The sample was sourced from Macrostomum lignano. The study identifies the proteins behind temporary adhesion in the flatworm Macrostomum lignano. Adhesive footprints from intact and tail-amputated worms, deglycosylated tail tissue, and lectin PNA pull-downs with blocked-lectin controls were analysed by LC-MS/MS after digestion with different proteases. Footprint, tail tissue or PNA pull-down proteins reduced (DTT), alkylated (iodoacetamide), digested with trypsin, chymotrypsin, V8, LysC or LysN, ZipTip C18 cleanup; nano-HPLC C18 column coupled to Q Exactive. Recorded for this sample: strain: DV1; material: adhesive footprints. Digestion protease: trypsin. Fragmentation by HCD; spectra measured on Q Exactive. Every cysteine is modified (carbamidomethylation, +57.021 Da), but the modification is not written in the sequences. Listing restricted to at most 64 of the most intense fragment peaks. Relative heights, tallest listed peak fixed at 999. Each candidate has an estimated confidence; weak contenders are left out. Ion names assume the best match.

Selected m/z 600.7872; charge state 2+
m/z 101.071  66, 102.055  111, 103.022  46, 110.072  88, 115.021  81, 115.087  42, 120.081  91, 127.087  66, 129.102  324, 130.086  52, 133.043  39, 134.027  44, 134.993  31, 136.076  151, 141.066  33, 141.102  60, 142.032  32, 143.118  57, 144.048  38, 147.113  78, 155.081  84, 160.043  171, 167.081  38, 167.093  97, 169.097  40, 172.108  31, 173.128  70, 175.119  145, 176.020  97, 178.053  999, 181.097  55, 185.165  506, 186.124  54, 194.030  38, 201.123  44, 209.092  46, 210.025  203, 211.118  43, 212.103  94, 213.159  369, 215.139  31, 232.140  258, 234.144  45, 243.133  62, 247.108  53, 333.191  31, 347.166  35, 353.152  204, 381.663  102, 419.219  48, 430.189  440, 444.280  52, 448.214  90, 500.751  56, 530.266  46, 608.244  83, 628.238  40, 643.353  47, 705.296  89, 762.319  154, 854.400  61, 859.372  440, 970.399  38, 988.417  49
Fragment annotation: 175.119 (y1), 232.140 (y2), 347.166 (y3), 448.214 (y4), 608.244 (y5), 705.296 (y6), 353.152 (y6++), 762.319 (y7), 381.663 (y7++), 859.372 (y8), 430.189 (y8++), 988.417 (y9), 213.159 (b2), 854.400 (b8), 970.399 (y9-H2O), 185.165 (a2), 127.087 (internal PG-CO), 155.081 (internal PG), 215.139 (internal LE-CO), 243.133 (internal LE), 628.238 (internal PGPCTD), 102.055 (immonium E), 133.043 (immonium C(cam))
Top hit: VLEPGPCTDGR (prob. 0.99)
Modified residues: only the fixed ones
Elemental formula: C49H81N15O18S
Calculated mass: 1199.5605 Da
Backbone bonds with an ion: 9 of 10
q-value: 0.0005
Observed mass: 1199.560 Da